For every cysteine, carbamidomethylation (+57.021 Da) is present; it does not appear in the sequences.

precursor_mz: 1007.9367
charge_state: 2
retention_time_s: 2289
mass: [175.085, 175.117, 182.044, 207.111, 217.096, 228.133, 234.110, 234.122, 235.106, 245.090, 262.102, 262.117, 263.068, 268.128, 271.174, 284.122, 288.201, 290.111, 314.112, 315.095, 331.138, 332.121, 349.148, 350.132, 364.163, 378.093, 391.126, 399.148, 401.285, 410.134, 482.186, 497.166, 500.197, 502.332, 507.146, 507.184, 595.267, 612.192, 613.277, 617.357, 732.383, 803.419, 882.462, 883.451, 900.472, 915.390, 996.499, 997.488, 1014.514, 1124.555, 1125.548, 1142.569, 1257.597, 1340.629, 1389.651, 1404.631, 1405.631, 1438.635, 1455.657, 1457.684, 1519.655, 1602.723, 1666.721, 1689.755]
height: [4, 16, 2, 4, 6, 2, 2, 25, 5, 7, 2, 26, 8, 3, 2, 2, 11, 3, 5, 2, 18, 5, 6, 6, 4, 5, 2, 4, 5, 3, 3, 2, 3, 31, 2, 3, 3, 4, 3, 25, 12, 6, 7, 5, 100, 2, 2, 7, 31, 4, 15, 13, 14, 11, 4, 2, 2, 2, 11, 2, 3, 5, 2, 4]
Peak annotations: 175.117 y(1); 207.111 internal-FS-CO; 217.096 internal-FS-H2O; 234.122 a(2); 235.106 internal-FS; 245.090 b(2)-NH3; 262.117 b(2); 263.068 internal-DM[Oxidation]; 271.174 y(2)-NH3; 284.122 internal-PAD; 288.201 y(2); 331.138 b(3)-H2O; 332.121 b(3)-NH3; 349.148 b(3); 350.132 internal-SFD; 378.093 internal-DM[Oxidation]D; 391.126 internal-M[Oxidation]DQ; 399.148 internal-PADD; 401.285 y(3); 410.134 internal-FDM[Oxidation]; 497.166 internal-SFDM[Oxidation]; 500.197 internal-PADDT; 502.332 y(4); 613.277 internal-PADDTI; 617.357 y(5); 732.383 y(6); 803.419 y(7); 882.462 y(8)-H2O; 883.451 y(8)-NH3; 900.472 y(8); 996.499 y(9)-H2O; 997.488 y(9)-NH3; 1014.514 y(9); 1124.555 y(10)-H2O; 1125.548 y(10)-NH3; 1142.569 y(10); 1257.597 y(11); 1340.629 y(12)-CH4SO; 1404.631 y(12); 1405.631 y(12) M+1; 1455.657 y(13)-CH4SO; 1519.655 y(13); 1602.723 y(14)-CH4SO; 1666.721 y(14); 1689.755 y(15)-CH4SO
Likeliest peptide: NFSFDM[Oxidation]DQNPADDTILR
Assignment confidence: 99%
Precursor mass error: -7.4 ppm
Explained intensity: 90%
Backbone bonds with an ion: 15 of 16
Taxon: Flavobacterium johnsoniae
Precursor neutral mass: 2013.859 Da
Stretches of unproven order: N1-F2

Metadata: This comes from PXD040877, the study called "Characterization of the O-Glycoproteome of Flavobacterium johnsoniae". Source species: Flavobacterium johnsoniae UW101. The sample: strain: UW101; material: soluble fraction; extract: SDS-PAGE gel bands, trypsin digest. Peptides were generated by digestion with trypsin. Mass spectrometer: Orbitrap Fusion Lumos.